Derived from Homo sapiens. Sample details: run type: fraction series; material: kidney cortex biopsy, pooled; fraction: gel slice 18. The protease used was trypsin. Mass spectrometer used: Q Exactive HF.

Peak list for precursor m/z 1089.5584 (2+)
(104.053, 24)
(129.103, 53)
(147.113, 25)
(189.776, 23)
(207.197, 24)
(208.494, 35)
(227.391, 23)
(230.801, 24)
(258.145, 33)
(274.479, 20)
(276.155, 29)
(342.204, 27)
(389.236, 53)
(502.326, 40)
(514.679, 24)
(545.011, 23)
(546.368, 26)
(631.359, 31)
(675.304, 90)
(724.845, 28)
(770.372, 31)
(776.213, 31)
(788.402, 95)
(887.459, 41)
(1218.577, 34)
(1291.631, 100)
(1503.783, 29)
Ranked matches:
  ATMDAGKLVSDEMVVELIEK - confident
Molecular formula: C93H160N22O33S2
Precursor error: +2.9 ppm
Matched intensity: 72%
Cleavages seen: 10 of 19
Protein match: Adenylate kinase 2, mitochondrial (AK2, P54819)
Protein positions: 66-85
Taxon: Homo sapiens
Order not shown by the fragments: A1-K7, S10-E12, M13-V14
Peak labels:
y11 1291.631
b8 788.402
b7 675.304
y3 389.236
y1-18 129.103
b9 887.459
y4 502.326
b12 1218.577
y2-18 258.145
y5 631.359
b8-18 770.372
y13 1503.783
y2 276.155
b14^2 724.845
y1 147.113
Imm-M 104.053